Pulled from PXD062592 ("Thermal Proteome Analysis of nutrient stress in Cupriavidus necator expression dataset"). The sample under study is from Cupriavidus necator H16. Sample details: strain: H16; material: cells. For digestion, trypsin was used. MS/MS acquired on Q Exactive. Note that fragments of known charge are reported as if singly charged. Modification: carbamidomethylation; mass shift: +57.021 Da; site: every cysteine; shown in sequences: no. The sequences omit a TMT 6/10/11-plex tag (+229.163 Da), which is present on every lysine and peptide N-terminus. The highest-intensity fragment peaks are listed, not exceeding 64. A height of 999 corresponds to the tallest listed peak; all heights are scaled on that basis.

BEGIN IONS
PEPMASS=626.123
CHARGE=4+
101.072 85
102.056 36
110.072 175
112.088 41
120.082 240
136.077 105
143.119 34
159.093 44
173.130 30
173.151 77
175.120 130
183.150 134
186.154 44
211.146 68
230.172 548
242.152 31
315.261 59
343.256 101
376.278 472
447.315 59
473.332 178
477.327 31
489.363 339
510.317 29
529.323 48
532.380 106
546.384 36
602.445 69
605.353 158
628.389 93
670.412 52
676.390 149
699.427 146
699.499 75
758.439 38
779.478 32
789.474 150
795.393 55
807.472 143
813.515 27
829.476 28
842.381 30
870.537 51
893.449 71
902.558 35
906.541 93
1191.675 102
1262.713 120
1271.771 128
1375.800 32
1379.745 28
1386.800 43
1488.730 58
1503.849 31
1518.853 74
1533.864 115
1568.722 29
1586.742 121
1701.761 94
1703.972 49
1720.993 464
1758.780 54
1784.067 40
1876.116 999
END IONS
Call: AAANIHVIGDAIQIAPLMPK
Estimated confidence: 99%
Next best: nothing close
Elemental formula: C108[13C]8H195N27[15N]2O29S
Monoisotopic mass: 2500.4605 Da
Explained intensity: 30%
Backbone bonds with an ion: 10 of 19
Source protein: Flavocytochrome C (hcaD, Q0K5T8)
Protein's organism: Cupriavidus necator
Residues the ladder does not order: A1-I5, G9-D10, I14-M18
Fragment annotation: 230.17 = intact tag | 376.28 = y1 | 473.33 = y2 | 110.07 = Imm-H | 789.47 = y13-18^2 | 807.47 = b6 | 1262.71 = b11 | 1191.68 = b10 | 906.54 = b7 | 101.07 = Imm-Q | 670.41 = b5 | 779.48 = a6 | 1375.80 = b12 | 1503.85 = b13 | 510.32 = b8^2